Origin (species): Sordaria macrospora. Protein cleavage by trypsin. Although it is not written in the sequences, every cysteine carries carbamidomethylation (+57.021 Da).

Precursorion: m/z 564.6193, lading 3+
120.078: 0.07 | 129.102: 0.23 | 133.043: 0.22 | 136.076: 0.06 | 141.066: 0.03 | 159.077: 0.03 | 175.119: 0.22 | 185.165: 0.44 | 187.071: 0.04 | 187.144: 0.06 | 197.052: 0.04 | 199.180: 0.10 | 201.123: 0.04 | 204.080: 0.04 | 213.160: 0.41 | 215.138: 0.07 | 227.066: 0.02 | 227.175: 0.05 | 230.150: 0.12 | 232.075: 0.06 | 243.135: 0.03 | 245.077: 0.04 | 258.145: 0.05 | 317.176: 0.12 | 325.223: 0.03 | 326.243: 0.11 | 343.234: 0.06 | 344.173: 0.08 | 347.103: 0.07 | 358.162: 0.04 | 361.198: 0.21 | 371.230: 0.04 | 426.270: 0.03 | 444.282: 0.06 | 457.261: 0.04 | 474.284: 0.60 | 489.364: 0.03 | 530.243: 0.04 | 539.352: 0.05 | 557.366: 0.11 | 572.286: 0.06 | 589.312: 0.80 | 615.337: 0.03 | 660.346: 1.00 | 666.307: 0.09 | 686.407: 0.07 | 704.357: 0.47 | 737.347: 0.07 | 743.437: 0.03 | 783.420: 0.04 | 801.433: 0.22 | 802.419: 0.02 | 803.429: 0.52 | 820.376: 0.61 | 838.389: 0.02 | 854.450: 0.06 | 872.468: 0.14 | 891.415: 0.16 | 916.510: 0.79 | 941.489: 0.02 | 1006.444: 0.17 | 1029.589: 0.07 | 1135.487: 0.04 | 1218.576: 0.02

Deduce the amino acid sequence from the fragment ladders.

Taking the precursor at m/z 564.6193 with its charge of 3+, we get a neutral mass of 1690.836 Da.

y-ion ladder, read starting at the C-terminus, from H2O plus a proton (19.018):
y1 175.119: +156.101 = R
y2 361.198: +186.079 = W
y3 474.284: +113.086 = L/I
y4 589.312: +115.028 = D
y5 660.346: +71.034 = A
y6 820.376: +160.030 = C(+57.02)
y7 891.415: +71.039 = A
y8 1006.444: +115.029 = D
y9 1135.487: +129.043 = E
End of the y ladder to MH+: 556.36 = an unresolved gap

Stepping through the b ions from the N-terminus, beginning from a proton (1.007):
b2 230.150: +229.143 = maybe K + T; order not shown
b3 343.234: +113.084 = L/I
b4 444.282: +101.048 = T
b5 557.366: +113.084 = L/I
b6 686.407: +129.041 = E
b7 801.433: +115.026 = D
b8 872.468: +71.035 = A
b? 1218.576: +346.108 = maybe C(+57.02) + W; order not shown
(MH+ - H2O) less the final b ion: 455.26 = an unresolved gap

These singly charged ions give only part of the sequence: [229.143]LTLEDACADLWR. Any L could be I.

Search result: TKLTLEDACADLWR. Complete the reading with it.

229.143 Da is TK, whose residues add up to 229.143.
Peptide mass: 1690.835 Da (calculated).

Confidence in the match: 0.99
Annotated peaks: 133.043: imm C(cam), 159.077: internal-DA-CO, 175.119: y1, 187.071: internal-DA, 187.144: internal-LT-CO, 204.080: internal-AC-CO, 215.138: internal-LT, 227.066: internal-ED-H2O, 230.150: b2, 232.075: internal-AC, 243.135: internal-LE, 245.077: internal-ED, 325.223: b3-H2O, 343.234: b3, 344.173: y2-NH3, 347.103: internal-DAC, 358.162: internal-LED, 361.198: y2, 426.270: b4-H2O, 444.282: b4, 457.261: y3-NH3, 474.284: y3, 539.352: b5-H2O, 557.366: b5, 572.286: y4-NH3, 589.312: y4, 660.346: y5, 666.307: y11-H2O 2+, 686.407: b6, 783.420: b7-H2O, 801.433: b7, 820.376: y6, 872.468: b8, 891.415: y7, 1006.444: y8, 1135.487: y9, 1218.576: b11